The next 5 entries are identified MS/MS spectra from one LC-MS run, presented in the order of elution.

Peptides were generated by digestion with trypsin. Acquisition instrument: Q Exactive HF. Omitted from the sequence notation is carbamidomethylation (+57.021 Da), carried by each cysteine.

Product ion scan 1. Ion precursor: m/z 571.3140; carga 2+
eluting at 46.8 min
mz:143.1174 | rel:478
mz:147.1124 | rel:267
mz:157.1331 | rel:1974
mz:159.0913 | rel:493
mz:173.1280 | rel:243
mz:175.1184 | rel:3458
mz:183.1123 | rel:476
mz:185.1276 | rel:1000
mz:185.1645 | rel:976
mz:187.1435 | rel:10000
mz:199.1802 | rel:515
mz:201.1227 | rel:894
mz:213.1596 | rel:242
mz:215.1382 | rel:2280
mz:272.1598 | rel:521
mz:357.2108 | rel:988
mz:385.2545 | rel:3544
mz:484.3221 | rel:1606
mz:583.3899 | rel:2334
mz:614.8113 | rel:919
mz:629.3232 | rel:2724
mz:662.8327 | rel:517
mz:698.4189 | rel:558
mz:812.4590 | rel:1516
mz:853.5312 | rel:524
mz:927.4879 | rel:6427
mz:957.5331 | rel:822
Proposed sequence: TIDNDVVPIR
Assignment confidence: confident
Could also be: -
Chemical formula: C49H84N14O17; Backbone bonds with an ion: 7 of 9; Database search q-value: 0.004; Precursor neutral mass: 1140.613 Da
What each peak is: 175.1184 -> y1, 187.1435 -> a2, 215.1382 -> b2, 385.2545 -> y3, 484.3221 -> y4, 583.3899 -> y5, 698.4189 -> y6, 812.4590 -> y7, 927.4879 -> y8

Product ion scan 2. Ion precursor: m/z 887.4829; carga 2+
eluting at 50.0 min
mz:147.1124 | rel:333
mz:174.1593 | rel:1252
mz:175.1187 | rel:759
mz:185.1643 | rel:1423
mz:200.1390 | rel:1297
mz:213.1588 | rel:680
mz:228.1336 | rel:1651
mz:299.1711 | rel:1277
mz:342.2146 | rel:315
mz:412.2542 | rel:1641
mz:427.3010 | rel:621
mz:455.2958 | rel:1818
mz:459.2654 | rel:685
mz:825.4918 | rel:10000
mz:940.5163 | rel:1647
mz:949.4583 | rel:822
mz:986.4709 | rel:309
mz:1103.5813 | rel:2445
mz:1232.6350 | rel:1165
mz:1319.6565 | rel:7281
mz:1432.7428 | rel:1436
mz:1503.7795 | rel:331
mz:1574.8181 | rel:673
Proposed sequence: AKAAISEYDPVAVQVGR
Assignment confidence: confident
Could also be: -
Chemical formula: C78H128N22O25; Backbone bonds with an ion: 10 of 16; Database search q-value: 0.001; Precursor neutral mass: 1772.951 Da
What each peak is: 175.1187 -> y1, 200.1390 -> b2, 228.1336 -> internal VQ, 299.1711 -> internal AVQ, 342.2146 -> b4, 427.3010 -> a5, 455.2958 -> b5, 459.2654 -> y4, 825.4918 -> y8, 940.5163 -> y9, 949.4583 -> b9, 1103.5813 -> y10, 1232.6350 -> y11, 1319.6565 -> y12, 1432.7428 -> y13, 1503.7795 -> y14, 1574.8181 -> y15

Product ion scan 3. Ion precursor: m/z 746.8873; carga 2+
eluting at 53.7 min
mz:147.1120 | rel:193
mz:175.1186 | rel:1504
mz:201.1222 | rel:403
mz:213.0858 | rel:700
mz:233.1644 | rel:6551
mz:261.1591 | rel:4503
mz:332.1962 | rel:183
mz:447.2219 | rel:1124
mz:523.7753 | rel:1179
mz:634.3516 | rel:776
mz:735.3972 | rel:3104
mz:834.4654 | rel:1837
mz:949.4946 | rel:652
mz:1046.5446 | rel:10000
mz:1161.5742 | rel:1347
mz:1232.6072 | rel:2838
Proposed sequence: FLADPDVTASTSIR
Assignment confidence: confident
Could also be: -
Chemical formula: C65H105N17O23; Backbone bonds with an ion: 8 of 13; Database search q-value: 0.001; Precursor neutral mass: 1491.760 Da
What each peak is: 175.1186 -> y1, 201.1222 -> internal VT, 213.0858 -> internal DP, 233.1644 -> a2, 261.1591 -> b2, 332.1962 -> b3, 447.2219 -> b4, 523.7753 -> y10(2+), 634.3516 -> y6, 735.3972 -> y7, 834.4654 -> y8, 949.4946 -> y9, 1046.5446 -> y10, 1161.5742 -> y11, 1232.6072 -> y12

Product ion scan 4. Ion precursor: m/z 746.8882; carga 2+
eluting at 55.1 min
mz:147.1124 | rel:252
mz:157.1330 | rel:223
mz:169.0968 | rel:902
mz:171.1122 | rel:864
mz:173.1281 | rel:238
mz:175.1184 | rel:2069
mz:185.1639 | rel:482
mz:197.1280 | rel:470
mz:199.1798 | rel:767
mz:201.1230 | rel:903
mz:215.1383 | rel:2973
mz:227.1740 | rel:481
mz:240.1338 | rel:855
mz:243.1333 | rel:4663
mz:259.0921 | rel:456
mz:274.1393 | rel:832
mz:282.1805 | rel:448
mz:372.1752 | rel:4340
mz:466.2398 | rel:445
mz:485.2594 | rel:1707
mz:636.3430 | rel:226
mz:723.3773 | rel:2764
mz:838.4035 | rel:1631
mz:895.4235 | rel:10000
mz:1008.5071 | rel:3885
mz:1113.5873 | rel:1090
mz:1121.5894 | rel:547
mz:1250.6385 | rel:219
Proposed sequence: IEELLGDSAVYAGR
Assignment confidence: confident
Could also be: -
Chemical formula: C65H105N17O23; Backbone bonds with an ion: 9 of 13; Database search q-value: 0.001; Precursor neutral mass: 1491.762 Da
What each peak is: 171.1122 -> internal LG, 175.1184 -> y1, 199.1798 -> internal LL-CO, 215.1383 -> a2, 227.1740 -> internal LL, 243.1333 -> b2, 259.0921 -> internal EE, 372.1752 -> b3, 466.2398 -> y4, 485.2594 -> b4, 636.3430 -> y6, 723.3773 -> y7, 838.4035 -> y8, 895.4235 -> y9, 1008.5071 -> y10, 1121.5894 -> y11, 1250.6385 -> y12

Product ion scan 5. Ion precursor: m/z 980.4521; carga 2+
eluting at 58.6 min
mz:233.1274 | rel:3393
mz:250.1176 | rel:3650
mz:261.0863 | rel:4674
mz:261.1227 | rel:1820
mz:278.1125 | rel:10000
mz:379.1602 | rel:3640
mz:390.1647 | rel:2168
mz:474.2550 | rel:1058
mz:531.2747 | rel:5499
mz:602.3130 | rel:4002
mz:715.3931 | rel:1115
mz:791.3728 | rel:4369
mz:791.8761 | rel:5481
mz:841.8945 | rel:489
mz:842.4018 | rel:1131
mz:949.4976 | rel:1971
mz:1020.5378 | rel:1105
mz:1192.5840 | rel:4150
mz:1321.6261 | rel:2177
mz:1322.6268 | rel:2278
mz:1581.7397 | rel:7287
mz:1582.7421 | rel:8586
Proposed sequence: NYTPYEGDASFLAGPTEK
Assignment confidence: confident
Could also be: -
Chemical formula: C88H126N20O31; Backbone bonds with an ion: 10 of 17; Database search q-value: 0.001; Precursor neutral mass: 1958.890 Da
What each peak is: 233.1274 -> internal PY-CO, 250.1176 -> a2, 261.0863 -> b2-NH3, 261.1227 -> internal PY, 278.1125 -> b2, 379.1602 -> b3, 390.1647 -> internal PYE, 474.2550 -> y4, 531.2747 -> y5, 602.3130 -> y6, 715.3931 -> y7, 791.3728 -> y15(2+), 791.8761 -> y15(2+) isotope, 841.8945 -> y16(2+), 949.4976 -> y9, 1020.5378 -> y10, 1192.5840 -> y12, 1321.6261 -> y13, 1322.6268 -> y13 isotope, 1581.7397 -> y15, 1582.7421 -> y15 isotope